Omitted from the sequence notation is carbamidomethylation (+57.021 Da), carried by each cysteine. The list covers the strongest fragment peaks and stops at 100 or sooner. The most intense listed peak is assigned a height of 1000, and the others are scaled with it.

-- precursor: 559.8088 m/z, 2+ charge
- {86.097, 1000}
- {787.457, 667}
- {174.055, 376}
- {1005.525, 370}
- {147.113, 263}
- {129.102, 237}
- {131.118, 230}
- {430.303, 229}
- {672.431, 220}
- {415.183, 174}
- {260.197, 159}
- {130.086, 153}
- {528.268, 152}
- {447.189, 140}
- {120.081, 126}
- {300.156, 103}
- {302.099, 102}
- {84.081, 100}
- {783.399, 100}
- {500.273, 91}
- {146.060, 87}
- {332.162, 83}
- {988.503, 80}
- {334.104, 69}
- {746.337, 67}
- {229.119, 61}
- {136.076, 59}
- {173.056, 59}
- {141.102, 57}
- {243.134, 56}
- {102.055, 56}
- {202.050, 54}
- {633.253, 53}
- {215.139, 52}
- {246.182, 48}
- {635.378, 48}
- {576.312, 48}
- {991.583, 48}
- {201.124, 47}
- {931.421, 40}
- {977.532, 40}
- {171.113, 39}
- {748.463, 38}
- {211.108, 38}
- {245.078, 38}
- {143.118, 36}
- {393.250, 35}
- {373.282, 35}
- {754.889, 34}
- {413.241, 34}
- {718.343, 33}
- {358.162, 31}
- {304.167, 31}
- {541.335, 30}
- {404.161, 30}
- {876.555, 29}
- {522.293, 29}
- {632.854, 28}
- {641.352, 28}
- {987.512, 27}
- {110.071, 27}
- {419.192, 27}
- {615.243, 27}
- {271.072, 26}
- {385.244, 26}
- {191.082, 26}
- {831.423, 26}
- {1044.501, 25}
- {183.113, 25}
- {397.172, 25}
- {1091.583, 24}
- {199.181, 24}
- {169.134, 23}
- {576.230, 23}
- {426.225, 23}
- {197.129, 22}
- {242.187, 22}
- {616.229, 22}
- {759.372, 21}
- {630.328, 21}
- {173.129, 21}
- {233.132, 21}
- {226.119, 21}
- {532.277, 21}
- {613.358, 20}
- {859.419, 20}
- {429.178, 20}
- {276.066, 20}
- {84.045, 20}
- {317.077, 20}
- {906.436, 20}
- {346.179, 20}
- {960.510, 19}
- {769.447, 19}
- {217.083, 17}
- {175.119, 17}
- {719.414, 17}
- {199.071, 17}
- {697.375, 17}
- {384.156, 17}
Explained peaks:
  147.113 y1 +K
  260.197 y2 +L
  373.282 y3 +I
  977.532 y9
  229.119 b2 +[Acetyl]-VS
  300.156 b3 +A
  633.253 b6 +SN[Deamidated]M
  746.337 b7 +I
  859.419 b8 +I
  129.102 y1-H2O
  130.086 y1-NH3
  242.187 y2-H2O
  960.510 y9-NH3
  211.108 b2-H2O
  615.243 b6-H2O
  616.229 b6-NH3
  201.124 a2
  718.343 a7
  831.423 a8
  334.104 internal-SN[Deamidated]M
  447.189 internal-SN[Deamidated]MI
  84.081 immonium K-NH3
  86.097 immonium L/I
Candidates, best first:
* [Acetyl]-VSASN[Deamidated]MIILK [confident, 98%]
Calculated mass: 1117.6053 Da
Precursor error: -2.0 ppm
Intensity explained: 36%

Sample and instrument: The sample is from Borreliella burgdorferi. Recorded for this sample: run type: fraction series; strain: B31-5A4; extract: total proteome, high pH reversed-phase fractionation; fraction: fraction 6.